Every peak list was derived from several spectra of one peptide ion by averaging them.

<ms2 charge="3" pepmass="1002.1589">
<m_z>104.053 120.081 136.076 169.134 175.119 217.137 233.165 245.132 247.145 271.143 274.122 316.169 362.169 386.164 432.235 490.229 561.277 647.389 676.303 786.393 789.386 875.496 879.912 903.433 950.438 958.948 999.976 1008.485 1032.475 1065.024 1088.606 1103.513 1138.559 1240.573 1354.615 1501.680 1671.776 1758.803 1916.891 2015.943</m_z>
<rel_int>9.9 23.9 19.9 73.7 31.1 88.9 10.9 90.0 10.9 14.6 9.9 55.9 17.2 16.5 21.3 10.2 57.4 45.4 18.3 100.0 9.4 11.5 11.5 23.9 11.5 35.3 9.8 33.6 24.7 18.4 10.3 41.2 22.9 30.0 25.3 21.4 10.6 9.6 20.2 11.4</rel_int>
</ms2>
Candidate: LMAAGADVFIVGTSGLFNHAENIDEAWR, 99%
Molecular formula: C134H202N36O41S
Theoretical neutral mass: 3003.4549 Da
Share of listed intensity explained: 73%
Protein match: D-allulose-6-phosphate 3-epimerase (alsE, P32719)
Protein's organism: Escherichia coli
Order not fixed by the main ion series: L1-M2, A4-V8, G12-T13, G15-L16, A26-W27
Ion assignments: M immonium = 104.05, F immonium = 120.08, y1 = 175.12, a2 = 217.14, b2 = 245.13, int(VF) = 247.15, int(AAGA) = 271.14, int(MAA) = 274.12, b3 = 316.17, int(DVF) = 362.17, y3 = 432.24, y4 = 561.28, y5 = 676.30, y6 = 789.39, y15++ = 879.91, y7 = 903.43, y17-NH3++ = 950.44, y17++ = 958.95, y18-NH3++ = 999.98, y18++ = 1008.49, y8 = 1032.48, y19++ = 1065.02, y9 = 1103.51, y20++ = 1138.56, y10 = 1240.57, y11 = 1354.62, y12 = 1501.68, y14 = 1671.78, y15 = 1758.80, y17 = 1916.89, y18 = 2015.94

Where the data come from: Species of origin: Escherichia coli. Peptides were fragmented with HCD.